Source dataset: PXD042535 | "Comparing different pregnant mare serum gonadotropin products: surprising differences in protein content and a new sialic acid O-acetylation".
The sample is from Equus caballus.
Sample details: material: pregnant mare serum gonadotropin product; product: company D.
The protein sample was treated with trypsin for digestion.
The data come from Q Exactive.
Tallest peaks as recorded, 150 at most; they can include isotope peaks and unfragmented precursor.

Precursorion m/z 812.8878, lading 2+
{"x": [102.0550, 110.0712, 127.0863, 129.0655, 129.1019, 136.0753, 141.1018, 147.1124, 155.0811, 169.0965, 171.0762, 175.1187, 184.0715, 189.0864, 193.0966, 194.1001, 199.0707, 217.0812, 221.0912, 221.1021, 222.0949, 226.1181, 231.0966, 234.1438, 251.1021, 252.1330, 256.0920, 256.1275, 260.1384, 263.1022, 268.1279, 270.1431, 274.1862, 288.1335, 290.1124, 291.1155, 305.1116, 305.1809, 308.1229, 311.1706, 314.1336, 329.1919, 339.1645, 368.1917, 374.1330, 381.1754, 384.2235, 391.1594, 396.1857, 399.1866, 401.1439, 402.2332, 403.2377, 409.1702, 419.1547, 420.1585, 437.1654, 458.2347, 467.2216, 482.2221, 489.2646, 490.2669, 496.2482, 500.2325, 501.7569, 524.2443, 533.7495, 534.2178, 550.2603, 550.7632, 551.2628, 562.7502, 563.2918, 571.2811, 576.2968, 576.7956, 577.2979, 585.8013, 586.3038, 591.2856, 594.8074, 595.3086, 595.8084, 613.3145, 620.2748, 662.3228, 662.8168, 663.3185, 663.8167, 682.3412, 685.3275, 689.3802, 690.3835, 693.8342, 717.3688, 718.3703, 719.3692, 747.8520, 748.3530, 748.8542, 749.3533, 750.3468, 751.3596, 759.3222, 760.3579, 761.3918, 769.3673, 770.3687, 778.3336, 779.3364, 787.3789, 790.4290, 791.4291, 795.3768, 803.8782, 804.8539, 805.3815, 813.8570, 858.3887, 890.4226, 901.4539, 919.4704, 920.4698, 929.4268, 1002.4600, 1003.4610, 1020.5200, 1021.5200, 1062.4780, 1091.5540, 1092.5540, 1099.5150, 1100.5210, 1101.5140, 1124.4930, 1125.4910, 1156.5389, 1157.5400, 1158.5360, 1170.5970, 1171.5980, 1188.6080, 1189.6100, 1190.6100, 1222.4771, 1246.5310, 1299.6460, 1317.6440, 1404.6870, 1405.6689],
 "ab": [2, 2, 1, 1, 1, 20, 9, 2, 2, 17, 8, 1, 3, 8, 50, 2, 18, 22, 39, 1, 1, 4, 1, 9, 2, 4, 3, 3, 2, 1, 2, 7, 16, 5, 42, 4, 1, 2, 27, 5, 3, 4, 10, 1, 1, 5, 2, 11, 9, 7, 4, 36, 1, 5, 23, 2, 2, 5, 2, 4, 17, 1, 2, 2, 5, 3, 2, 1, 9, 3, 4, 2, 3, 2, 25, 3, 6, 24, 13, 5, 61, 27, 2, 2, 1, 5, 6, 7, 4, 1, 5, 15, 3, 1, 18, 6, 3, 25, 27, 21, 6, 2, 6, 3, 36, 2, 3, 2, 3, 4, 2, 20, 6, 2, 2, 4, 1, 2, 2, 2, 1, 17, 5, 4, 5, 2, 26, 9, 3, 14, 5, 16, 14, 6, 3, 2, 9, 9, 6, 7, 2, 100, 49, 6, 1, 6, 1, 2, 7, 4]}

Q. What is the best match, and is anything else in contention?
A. GYSEPATETLSSPASK
Reliability: very high

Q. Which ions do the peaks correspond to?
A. y1 (147.1124); y2 (234.1438); y3 (305.1809); y4 (402.2332); y5 (489.2646); y6 (576.2968); y7 (689.3802); y8 (790.4290); y9 (919.4704); y10 (1020.5200); y11 (1091.5540); y12 (1188.6080); y12++ (594.8074); y13 (1317.6440); y14 (1404.6870); b2 (221.0912); b3 (308.1229); b4 (437.1654); b5 (534.2178); y1-H2O (129.1019); y4-H2O (384.2235); y9-H2O (901.4539); y10-H2O++ (501.7569); y12-H2O (1170.5970); y12-H2O++ (585.8013); y13-H2O (1299.6460); y14-H2O++ (693.8342); b3-H2O (290.1124); b4-H2O (419.1547); a2 (193.0966); a4 (409.1702); precursor-H2O++ (803.8782); PA-CO internal (141.1018); PA internal (169.0965); SE-CO internal (189.0864); SE-H2O internal (199.0707); SE internal (217.0812); TE internal (231.0966); YS internal (251.1021); PAT-H2O internal (252.1330); SPA internal (256.1275); PAT internal (270.1431); SEP internal (314.1336); EPAT internal (399.1866); PATET internal (500.2325); PATETL internal (613.3145); imm(E) (102.0550); imm(Y) (136.0753); a2 isotope (194.1001); b2 isotope (222.0949); b3-H2O isotope (291.1155); y4 isotope (403.2377); b4-H2O isotope (420.1585); y5 isotope (490.2669); y6 isotope (577.2979); y12-H2O++ isotope (586.3038); y12++ isotope (595.3086); y12++ 2nd isotope (595.8084); y7 isotope (690.3835); y8 isotope (791.4291); y9 isotope (920.4698); y10 isotope (1021.5200); y11 isotope (1092.5540); y12-H2O isotope (1171.5980); y12 isotope (1189.6100); y12 2nd isotope (1190.6100)

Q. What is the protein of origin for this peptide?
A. Protein HEG homolog 1 (HEG1, A0A9L0S3K4), residues 394 to 409.